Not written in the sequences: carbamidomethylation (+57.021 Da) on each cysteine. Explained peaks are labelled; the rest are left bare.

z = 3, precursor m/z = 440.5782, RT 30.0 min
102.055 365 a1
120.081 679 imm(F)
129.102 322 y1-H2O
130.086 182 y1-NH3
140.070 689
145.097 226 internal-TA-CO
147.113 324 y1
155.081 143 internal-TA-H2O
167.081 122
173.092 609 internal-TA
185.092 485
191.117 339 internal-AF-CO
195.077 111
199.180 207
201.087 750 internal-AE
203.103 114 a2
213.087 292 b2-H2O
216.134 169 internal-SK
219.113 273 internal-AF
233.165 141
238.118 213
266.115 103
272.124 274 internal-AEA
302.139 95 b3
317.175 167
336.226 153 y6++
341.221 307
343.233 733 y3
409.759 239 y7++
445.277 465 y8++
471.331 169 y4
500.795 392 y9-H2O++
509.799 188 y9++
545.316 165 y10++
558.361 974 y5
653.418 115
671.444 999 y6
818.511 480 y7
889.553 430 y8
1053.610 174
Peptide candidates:
  ETAEAFLSKPVK: 0.99
Mods: none | Calculated monoisotopic mass: 1318.7133 Da | Mass error: -0.4 ppm | Explained intensity: 79% | Bonds covered: 9 of 11 | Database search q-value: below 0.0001 | Species: Sordaria macrospora | Order taken from the database: E1-T2, P10-V11

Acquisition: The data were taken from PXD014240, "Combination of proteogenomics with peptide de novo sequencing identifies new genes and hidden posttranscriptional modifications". Sample organism: Sordaria macrospora. Sample conditions: strain: R19027 (wild type); genotype: wild type; genome: PRJNA391581; material: mycelium; time: 7 days; medium: BMM liquid medium; method: trypsin digestion, pH 8. Enzyme: trypsin.